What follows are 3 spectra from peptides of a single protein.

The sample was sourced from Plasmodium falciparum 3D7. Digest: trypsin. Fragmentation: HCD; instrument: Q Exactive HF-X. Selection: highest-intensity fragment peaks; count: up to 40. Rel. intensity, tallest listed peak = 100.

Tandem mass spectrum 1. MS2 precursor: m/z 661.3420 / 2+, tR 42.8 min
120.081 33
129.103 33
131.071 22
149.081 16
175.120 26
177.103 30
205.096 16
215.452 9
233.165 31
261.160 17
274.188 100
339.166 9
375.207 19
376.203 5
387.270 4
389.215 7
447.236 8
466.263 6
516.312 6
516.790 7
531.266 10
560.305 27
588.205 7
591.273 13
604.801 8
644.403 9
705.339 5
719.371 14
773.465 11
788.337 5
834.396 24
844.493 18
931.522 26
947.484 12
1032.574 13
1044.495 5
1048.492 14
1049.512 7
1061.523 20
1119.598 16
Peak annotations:
- 274.188: y2
- 120.081: Imm-F
- 233.165: a2
- 175.120: y1
- 834.396: y7
- 1061.523: y9
- 375.207: b3
- 261.160: b2
- 719.371: y6
- 1048.492: b9
- 591.273: y5
- 947.484: y8
- 531.266: y9(2+)
- 604.801: y10(2+)
- 389.215: y3
- 1044.495: y9-17
Candidate sequences:
  LFNLDKSDDVR [0.99]

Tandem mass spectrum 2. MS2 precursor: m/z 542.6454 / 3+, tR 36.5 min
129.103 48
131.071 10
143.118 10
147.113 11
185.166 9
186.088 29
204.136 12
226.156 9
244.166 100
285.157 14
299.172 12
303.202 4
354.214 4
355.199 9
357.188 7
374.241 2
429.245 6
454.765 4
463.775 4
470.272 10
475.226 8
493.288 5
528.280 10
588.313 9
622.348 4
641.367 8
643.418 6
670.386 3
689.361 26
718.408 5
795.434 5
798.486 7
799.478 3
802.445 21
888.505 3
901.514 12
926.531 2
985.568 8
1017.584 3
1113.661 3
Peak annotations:
- 129.103: y1-18
- 204.136: y2
- 147.113: y1
- 528.280: b5
- 641.367: b6
- 985.568: y10
- 493.288: y10(2+)
- 795.434: b8
- 718.408: y7
- 454.765: b9(2+)
- 303.202: y3
- 888.505: y9
- 374.241: y4
Candidate sequences:
  KGVNEIPGLTDKAVGK [0.99]

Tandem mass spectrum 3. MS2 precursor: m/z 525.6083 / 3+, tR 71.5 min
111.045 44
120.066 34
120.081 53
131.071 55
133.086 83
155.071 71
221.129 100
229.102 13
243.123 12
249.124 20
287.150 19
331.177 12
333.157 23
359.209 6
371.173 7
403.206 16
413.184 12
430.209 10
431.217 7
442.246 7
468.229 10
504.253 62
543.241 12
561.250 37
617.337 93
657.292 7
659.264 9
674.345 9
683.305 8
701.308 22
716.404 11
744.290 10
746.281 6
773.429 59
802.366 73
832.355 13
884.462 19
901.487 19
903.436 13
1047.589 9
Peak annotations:
- 617.337: y5
- 504.253: y4
- 773.429: y7
- 120.081: Imm-F
- 561.250: b5
- 333.157: b3
- 901.487: y8
- 884.462: y8-17
- 403.206: y3
- 543.241: b5-18
- 413.184: b4-17
- 716.404: y6
- 430.209: b4
- 442.246: y8-18(2+)
Candidate sequences:
  QGFPMIQGVLTNNR [0.99]

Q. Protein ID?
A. 40S ribosomal protein S6 (PF3D7_1342000, Q8IDR9).

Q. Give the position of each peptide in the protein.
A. QGFPMIQGVLTNNR (59-72), KGVNEIPGLTDKAVGK (116-131), LFNLDKSDDVR (144-154).

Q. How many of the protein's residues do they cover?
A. Coverage 13% (41/306 residues).